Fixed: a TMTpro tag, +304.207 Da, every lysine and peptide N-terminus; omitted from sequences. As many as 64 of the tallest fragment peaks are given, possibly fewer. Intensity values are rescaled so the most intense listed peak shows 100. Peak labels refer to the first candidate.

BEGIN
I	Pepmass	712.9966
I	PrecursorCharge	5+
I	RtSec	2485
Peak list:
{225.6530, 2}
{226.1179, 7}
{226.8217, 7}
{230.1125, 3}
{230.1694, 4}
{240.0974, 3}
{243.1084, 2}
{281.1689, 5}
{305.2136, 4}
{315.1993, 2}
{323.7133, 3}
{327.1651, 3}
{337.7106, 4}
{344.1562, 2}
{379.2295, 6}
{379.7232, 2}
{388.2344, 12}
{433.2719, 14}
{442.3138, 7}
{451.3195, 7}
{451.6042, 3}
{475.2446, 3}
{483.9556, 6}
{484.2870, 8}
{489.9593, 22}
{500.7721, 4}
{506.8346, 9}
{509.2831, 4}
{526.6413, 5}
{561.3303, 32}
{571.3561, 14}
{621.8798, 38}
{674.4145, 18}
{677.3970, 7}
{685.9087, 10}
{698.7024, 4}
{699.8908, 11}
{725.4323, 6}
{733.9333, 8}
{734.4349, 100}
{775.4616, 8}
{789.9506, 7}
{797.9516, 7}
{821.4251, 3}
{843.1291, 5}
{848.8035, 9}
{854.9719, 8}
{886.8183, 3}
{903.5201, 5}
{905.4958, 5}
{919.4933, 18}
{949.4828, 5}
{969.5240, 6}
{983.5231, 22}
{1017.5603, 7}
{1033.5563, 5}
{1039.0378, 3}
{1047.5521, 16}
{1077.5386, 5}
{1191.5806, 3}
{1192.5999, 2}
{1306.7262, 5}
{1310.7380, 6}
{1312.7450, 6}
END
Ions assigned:
| m/z | ion |
|---|---|
| 226.1179 | internal PQ |
| 230.1125 | internal TQ |
| 243.1084 | internal QN |
| 305.2136 | whole tag |
| 327.1651 | internal PQT |
| 344.1562 | internal TQN |
| 433.2719 | b1 |
| 442.3138 | y2^2 |
| 451.3195 | y1 |
| 489.9593 | y7^3 |
| 506.8346 | y3^2 |
| 561.3303 | b2 |
| 571.3561 | y4^2 |
| 621.8798 | y5^2 |
| 674.4145 | b3 |
| 677.3970 | y6-NH3^2 |
| 685.9087 | y6^2 |
| 699.8908 | b9^2 |
| 725.4323 | y7-H2O^2 |
| 734.4349 | y7^2 |
| 775.4616 | b4 |
| 789.9506 | y8-NH3^2 |
| 797.9516 | b11^2 |
| 848.8035 | y16^3 |
| 854.9719 | b12^2 |
| 886.8183 | y17^3 |
| 903.5201 | b5 |
| 919.4933 | b13^2 |
| 983.5231 | b14^2 |
| 1017.5603 | b6 |
| 1039.0378 | b15-NH3^2 |
| 1047.5521 | b15^2 |
Likeliest peptide: QQITQNPQRPVNEQQPQTEEKK (high, 99%)
Monoisotopic mass: 3559.9528 Da | Taxon: Bdellovibrio bacteriovorus | Neutral mass: 3559.947 Da | Residues whose order the peaks leave open: P7-R9, P10-V11

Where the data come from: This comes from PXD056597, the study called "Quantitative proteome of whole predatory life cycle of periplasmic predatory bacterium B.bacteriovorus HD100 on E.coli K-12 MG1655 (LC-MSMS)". Origin (species): Bdellovibrio bacteriovorus HD100. Conditions of this sample: strain: HD100 and K-12 MG1655; material: cell pellet; genotype: wild type; medium: Ca/HEPES buffer. Digestion protease: trypsin. These spectra were measured on Orbitrap Fusion Lumos.